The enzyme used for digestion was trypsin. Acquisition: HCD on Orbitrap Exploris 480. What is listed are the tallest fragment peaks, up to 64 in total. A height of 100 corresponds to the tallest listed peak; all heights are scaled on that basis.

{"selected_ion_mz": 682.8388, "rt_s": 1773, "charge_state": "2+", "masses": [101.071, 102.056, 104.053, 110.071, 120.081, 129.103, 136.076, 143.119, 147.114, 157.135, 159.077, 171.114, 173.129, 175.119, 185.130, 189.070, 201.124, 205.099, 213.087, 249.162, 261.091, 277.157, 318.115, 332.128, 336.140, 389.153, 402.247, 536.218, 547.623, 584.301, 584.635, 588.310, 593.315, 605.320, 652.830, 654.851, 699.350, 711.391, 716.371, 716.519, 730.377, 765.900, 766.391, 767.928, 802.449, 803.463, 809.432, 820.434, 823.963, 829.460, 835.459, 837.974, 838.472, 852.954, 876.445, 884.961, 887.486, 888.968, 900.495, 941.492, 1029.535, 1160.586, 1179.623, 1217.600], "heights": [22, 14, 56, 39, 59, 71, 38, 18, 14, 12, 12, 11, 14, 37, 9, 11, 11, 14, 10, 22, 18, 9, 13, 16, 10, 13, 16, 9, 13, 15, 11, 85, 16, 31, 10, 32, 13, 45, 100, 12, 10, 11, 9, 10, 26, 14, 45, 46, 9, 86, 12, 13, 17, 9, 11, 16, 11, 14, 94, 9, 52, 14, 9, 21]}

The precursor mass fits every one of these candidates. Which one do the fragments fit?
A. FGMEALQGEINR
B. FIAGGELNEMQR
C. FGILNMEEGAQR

Answer: A
The b and y ions that match come to 12 for A, 2 for B and 4 for C.

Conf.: 99%
Explained peaks: 175.12 y(1) +R; 402.25 y(3) +IN; 588.31 y(5) +GE; 716.37 y(6) +Q; 829.46 y(7) +L; 900.50 y(8) +A; 1029.54 y(9) +E; 1160.59 y(10) +M; 1217.60 y(11) +G; 205.10 b(2) +FG; 336.14 b(3) +M; 536.22 b(5) +EA; 699.35 y(6)-NH3; 157.14 int AL-CO; 185.13 int AL; 189.07 int GM; 261.09 int ME; 318.12 int GME; 332.13 int MEA; 389.15 int GMEA; 101.07 Q immonium; 102.06 E immonium; 104.05 M immonium; 120.08 F immonium